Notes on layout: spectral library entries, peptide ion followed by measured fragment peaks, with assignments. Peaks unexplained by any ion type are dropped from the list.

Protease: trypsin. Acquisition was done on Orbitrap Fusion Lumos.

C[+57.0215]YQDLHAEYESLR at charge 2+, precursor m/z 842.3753
101.071 : 422 imm. Q | 110.071 : 1003 imm. H | 133.043 : 812 a1+ | 136.075 : 692 imm. Y | 158.092 : 229 y1-NH3+ | 175.119 : 1322 y1+ |
209.103 : 427 internal-HA | 244.092 : 482 internal-QD | 251.149 : 385 internal-LH | 271.176 : 183 y2-NH3+ | 288.202 : 269 y2+ | 292.129 : 257 internal-YQ |
296.106 : 5967 a2+ | 324.101 : 2003 b2+ | 357.176 : 192 internal-QDL | 358.210 : 181 y3-NH3+ | 366.175 : 251 internal-DLH | 375.235 : 1425 y3+ |
407.154 : 612 internal-YQD | 435.135 : 450 b3-NH3+ | 452.158 : 1224 b3+ | 504.277 : 717 y4+ | 549.175 : 247 b4-H2O+ | 550.160 : 651 b4-NH3+ |
567.185 : 2502 b4+ | 652.276 : 349 a5+ | 667.340 : 2246 y5+ | 671.824 : 275 y11-H2O++ | 680.270 : 275 b5+ | 778.372 : 240 y6-H2O+ |
789.330 : 454 a6+ | 796.381 : 2803 y6+ | 800.302 : 229 b6-NH3+ | 817.329 : 769 b6+ | 867.420 : 7373 y7+ | 888.365 : 393 b7+ |
987.457 : 584 y8-NH3+ | 1004.476 : 10000 y8+ | 1017.403 : 296 b8+ | 1117.561 : 3103 y9+ | 1215.573 : 185 y10-NH3+ | 1232.586 : 3428 y10+ |
1343.625 : 1416 y11-NH3+ | 1360.650 : 2109 y11+ | 1523.712 : 551 y12+ | 1683.736 : 3701 p+
How sure: firm